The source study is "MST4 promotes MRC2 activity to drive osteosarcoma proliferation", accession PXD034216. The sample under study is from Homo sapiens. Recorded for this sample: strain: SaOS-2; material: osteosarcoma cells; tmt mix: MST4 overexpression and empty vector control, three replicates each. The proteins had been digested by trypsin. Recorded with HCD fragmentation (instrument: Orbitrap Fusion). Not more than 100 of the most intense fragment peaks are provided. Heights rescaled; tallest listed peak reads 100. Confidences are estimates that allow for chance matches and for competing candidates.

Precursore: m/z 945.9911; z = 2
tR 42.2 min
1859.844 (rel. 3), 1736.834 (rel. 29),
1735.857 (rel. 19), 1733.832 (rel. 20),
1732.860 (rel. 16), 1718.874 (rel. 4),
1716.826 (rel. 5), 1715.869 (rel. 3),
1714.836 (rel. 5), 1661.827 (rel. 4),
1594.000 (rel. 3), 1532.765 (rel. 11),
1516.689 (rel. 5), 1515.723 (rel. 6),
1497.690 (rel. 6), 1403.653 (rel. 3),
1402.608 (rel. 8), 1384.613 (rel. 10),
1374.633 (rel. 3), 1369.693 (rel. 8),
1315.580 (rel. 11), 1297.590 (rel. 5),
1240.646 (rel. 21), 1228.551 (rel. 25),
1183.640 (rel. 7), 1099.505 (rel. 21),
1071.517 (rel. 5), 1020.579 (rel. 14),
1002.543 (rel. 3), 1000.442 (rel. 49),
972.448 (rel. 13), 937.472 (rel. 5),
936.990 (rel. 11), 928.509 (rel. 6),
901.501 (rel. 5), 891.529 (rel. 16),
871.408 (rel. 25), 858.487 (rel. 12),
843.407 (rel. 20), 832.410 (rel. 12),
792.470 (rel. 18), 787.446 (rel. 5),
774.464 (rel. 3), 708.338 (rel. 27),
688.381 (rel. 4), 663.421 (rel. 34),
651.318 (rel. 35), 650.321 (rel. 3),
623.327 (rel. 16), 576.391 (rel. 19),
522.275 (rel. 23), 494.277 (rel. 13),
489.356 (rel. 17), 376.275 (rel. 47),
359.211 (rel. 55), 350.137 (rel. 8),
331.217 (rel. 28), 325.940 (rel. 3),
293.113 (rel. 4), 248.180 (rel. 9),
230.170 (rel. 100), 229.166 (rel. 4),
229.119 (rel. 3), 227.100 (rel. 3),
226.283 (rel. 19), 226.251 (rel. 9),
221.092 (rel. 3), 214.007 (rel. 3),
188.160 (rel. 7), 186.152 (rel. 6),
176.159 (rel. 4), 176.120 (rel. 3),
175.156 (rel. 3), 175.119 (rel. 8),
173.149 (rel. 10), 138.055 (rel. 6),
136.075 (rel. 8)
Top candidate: [+229.1629]-EYEGYEVESSLK[+229.1629]
Estimated confidence: almost certain, 99%
Monoisotopic mass: 1889.9664 Da
Intensity explained: 73%
Backbone bonds with an ion: 11 of 11
Neutral mass: 1889.968 Da
Assigned peaks: 136.075: immonium Y, 221.092: internal GY, 229.119: internal EV, 230.170: whole tag, 293.113: internal YE, 331.217: a1, 359.211: b1, 376.275: y1, 489.356: y2, 494.277: a2, 522.275: b2, 576.391: y3, 623.327: a3, 651.318: b3, 663.421: y4, 708.338: b4, 774.464: y5-18, 792.470: y5, 843.407: a5, 871.408: b5, 891.529: y6, 936.990: prec-18^2, 937.472: prec-17^2, 972.448: a6, 1000.442: b6, 1020.579: y7, 1071.517: a7, 1099.505: b7, 1183.640: y8, 1228.551: b8, 1240.646: y9, 1297.590: b9-18, 1315.580: b9, 1369.693: y10, 1384.613: b10-18, 1402.608: b10, 1497.690: b11-18, 1515.723: b11, 1532.765: y11